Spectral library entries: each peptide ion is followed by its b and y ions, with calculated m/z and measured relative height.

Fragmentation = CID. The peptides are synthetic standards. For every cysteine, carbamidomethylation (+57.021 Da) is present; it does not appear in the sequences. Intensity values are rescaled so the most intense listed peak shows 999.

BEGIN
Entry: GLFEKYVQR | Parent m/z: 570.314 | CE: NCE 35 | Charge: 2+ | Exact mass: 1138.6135
"质荷比","相对强度","归属"
"485.261","999","y7++"
"565.309","632","y4"
"693.404","534","y5"
"822.447","362","y6"
"402.246","299","y3"
"969.515","147","y7"
"318.181","131","b3"
"738.382","111","b6"
"447.224","91","b4"
"303.178","75","y2"
"419.229","75","b7++"
"837.451","68","b7"
"347.206","68","y5++"
"965.509","67","b8"
"411.727","63","y6++"
"541.803","48","y8++"
"175.119","45","y1"
"575.319","12","b5"
"171.113","12","b2"
"283.158","7","y4++"
"483.258","1","b8++"
"288.163","1","b5++"
END

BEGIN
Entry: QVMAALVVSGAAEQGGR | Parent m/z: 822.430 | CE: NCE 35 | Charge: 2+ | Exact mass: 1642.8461
"质荷比","相对强度","归属"
"745.359","999","y8"
"931.459","657","y10"
"832.391","654","y9"
"899.502","506","b9"
"812.470","425","b8"
"617.300","356","y6"
"1030.528","334","y11"
"713.401","326","b7"
"546.263","316","y5"
"688.337","292","y7"
"1027.560","211","b11"
"1098.598","210","b12"
"1227.640","159","b13"
"417.220","150","y4"
"1143.612","142","y12"
"614.333","139","b6"
"708.867","119","y15++"
"289.162","91","y3"
"1355.699","89","b14"
"758.401","72","y16++"
"1214.649","62","y13"
"956.523","60","b10"
"1416.726","55","y15"
"1285.686","52","y14"
"501.249","43","b5"
"1412.720","36","b15"
"430.212","32","b4"
"643.347","26","y14++"
"373.183","25","y8++"
"1469.742","24","b16"
"359.175","20","b3"
"572.309","13","y12++"
"607.828","9","y13++"
"1515.795","8","y16"
"232.140","2","y2"
END

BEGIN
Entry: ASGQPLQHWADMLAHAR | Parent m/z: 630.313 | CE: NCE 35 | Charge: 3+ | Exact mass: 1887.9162
"质荷比","相对强度","归属"
"773.391","999","y13++"
"822.391","212","b15++"
"454.252","83","y4"
"865.931","76","y15++"
"813.404","57","y7"
"604.293","52","y10++"
"344.156","48","b4"
"567.336","46","y5"
"538.767","42","b10++"
"596.281","38","b11++"
"349.692","37","y6++"
"661.801","36","b12++"
"383.215","35","y3"
"698.377","33","y6"
"857.910","31","b16++"
"718.343","28","b13++"
"554.293","26","b6"
"909.447","23","y16++"
"884.441","23","y8"
"837.420","22","y14++"
"668.322","19","y11++"
"724.864","19","y12++"
"819.411","17","b8"
"682.352","15","b7"
"410.209","14","b8++"
"503.249","14","b9++"
"1191.554","13","b11"
"441.209","11","b5"
"753.862","11","b14++"
"1070.520","10","y9"
"284.172","10","y5++"
"246.156","9","y2"
"407.205","8","y7++"
"1207.579","5","y10"
"192.111","5","y3++"
"1005.490","4","b9"
"1076.527","4","b10"
"216.098","3","b3"
"1322.595","3","b12"
"1435.679","1","b13"
"1448.722","1","y12"
"1506.716","1","b14"
END

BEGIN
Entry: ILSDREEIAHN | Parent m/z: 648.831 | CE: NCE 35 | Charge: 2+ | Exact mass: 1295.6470
"质荷比","相对强度","归属"
"582.804","999","b10++"
"583.283","999","y5"
"1027.542","911","b9"
"956.505","389","b8"
"843.421","250","b7"
"270.120","149","y2"
"341.157","121","y3"
"434.717","120","y7++"
"454.241","82","y4"
"1070.486","79","y9"
"868.427","78","y7"
"535.747","77","y9++"
"714.378","44","b6"
"585.336","41","b5"
"429.234","31","b4"
"227.175","28","b2"
"712.326","21","y6"
"478.756","21","b8++"
"514.275","21","b9++"
"314.207","15","b3"
"1164.601","13","b10"
"983.454","8","y8"
"1183.570","5","y10"
"356.667","3","y6++"
"293.171","1","b5++"
"422.214","1","b7++"
END

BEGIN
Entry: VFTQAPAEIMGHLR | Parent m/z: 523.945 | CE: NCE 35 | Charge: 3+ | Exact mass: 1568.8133
"质荷比","相对强度","归属"
"662.346","999","y12++"
"512.274","253","y9++"
"547.792","167","y10++"
"611.822","123","y11++"
"247.144","97","b2"
"735.880","91","y13++"
"482.283","53","y4"
"613.324","37","y5"
"348.192","29","b3"
"363.708","26","y6++"
"726.408","22","y6"
"547.287","15","b5"
"307.166","13","y5++"
"288.203","12","y2"
"476.250","12","b4"
"425.262","10","y3"
"844.420","7","b8"
"213.135","7","y3++"
"715.377","5","b7"
"1023.540","5","y9"
"175.119","4","y1"
"428.229","4","y7++"
"698.358","4","b13++"
"957.504","1","b9"
"1094.578","1","y10"
"926.488","1","y8"
"1145.566","1","b11"
END

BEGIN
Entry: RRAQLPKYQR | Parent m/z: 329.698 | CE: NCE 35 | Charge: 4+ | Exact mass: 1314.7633
"质荷比","相对强度","归属"
"313.198","999","b5++"
"313.210","999","b2"
"425.772","805","b7++"
"466.241","650","y3"
"303.178","498","y2"
"233.624","355","y3++"
"361.725","271","b6++"
"256.656","234","b4++"
"387.228","168","y9+++"
"346.198","151","y5++"
"175.119","143","y1"
"338.538","141","b8+++"
"402.740","138","y6++"
"284.184","92","b7+++"
"157.108","69","b2++"
"594.336","27","y4"
"384.247","27","b3"
"502.288","15","y8++"
"231.134","13","y5+++"
"625.389","12","b5"
"192.627","10","b3++"
"691.389","10","y5"
"580.338","9","y9++"
"241.486","7","b6+++"
"335.194","6","y8+++"
"512.305","5","b4"
"507.304","5","b8++"
"152.092","3","y2++"
"209.135","2","b5+++"
"571.333","1","b9++"
END

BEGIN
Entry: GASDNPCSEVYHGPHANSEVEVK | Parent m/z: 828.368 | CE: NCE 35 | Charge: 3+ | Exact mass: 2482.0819
"质荷比","相对强度","归属"
"1019.968","999","y18++"
"1119.461","241","b21++"
"1076.990","125","y19++"
"891.426","111","y16++"
"783.389","105","y14++"
"971.442","89","y17++"
"733.855","80","y13++"
"652.323","75","y12++"
"1168.995","69","b22++"
"847.910","58","y15++"
"897.368","56","b17++"
"1178.019","55","y21++"
"1134.503","53","y20++"
"1005.406","48","b19++"
"302.171","39","y5++"
"583.794","37","y11++"
"804.410","35","y7"
"804.828","35","b15++"
"474.292","34","y4"
"506.757","27","y9++"
"1166.580","25","y11"
"736.299","24","b14++"
"1012.506","23","y9"
"1317.516","23","b12"
"445.168","22","b5"
"246.181","21","y2"
"542.221","19","b6"
"1054.940","17","b20++"
"659.262","17","b12++"
"555.283","16","y10++"
"690.367","16","y6"
"875.447","15","y8"
"1109.559","11","y10"
"331.125","11","b4"
"702.251","11","b7"
"918.326","11","b9"
"375.224","10","y3"
"840.347","10","b16++"
"1303.639","9","y12"
"438.227","9","y8++"
"603.335","8","y5"
"1017.394","7","b10"
"1180.458","7","b11"
"789.283","5","b8"
"1374.538","5","b13"
"940.884","4","b18++"
"1213.537","4","y22++"
"1466.702","3","y13"
"1679.687","2","b16"
"1793.730","2","b17"
"1781.845","1","y16"
"1565.771","1","y14"
END

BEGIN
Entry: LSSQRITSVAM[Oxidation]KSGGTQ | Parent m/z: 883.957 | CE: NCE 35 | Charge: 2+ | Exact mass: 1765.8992
"质荷比","相对强度","归属"
"972.547","999","b9"
"1043.584","485","b10"
"795.367","471","y8"
"786.447","390","b7"
"1190.620","330","b11"
"810.922","301","b16++"
"1318.715","264","b12"
"685.399","249","b6"
"577.294","208","y6"
"703.377","187","b13++"
"981.467","178","y10"
"572.315","135","b5"
"783.899","131","y15++"
"724.329","125","y7"
"827.415","118","y16++"
"760.398","110","b15++"
"1082.515","109","y11"
"873.479","106","b8"
"449.199","86","y5"
"1195.599","42","y12"
"740.383","41","y14++"
"676.354","32","y13++"
"1405.747","31","b13"
"659.861","21","b12++"
"598.303","21","y12++"
"894.435","20","y9"
"1620.837","18","b16"
"1351.700","15","y13"
"305.146","15","y3"
"416.214","11","b4"
"362.167","10","y4"
"1519.790","10","b15"
"1462.768","9","b14"
"595.814","7","b11++"
"491.237","7","y10++"
"437.243","7","b8++"
"522.296","3","b10++"
"288.155","1","b3"
"1479.758","1","y14"
END

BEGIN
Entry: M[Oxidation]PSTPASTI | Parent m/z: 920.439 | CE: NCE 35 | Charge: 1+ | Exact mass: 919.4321
"质荷比","相对强度","归属"
"488.271","999","y5"
"589.319","287","y6"
"789.345","191","b8"
"433.175","143","b4"
"601.265","127","b6"
"688.297","114","b7"
"676.351","67","y7"
"773.404","37","y8"
"320.182","19","y3"
"391.219","6","y4"
"530.228","5","b5"
"332.127","3","b3"
END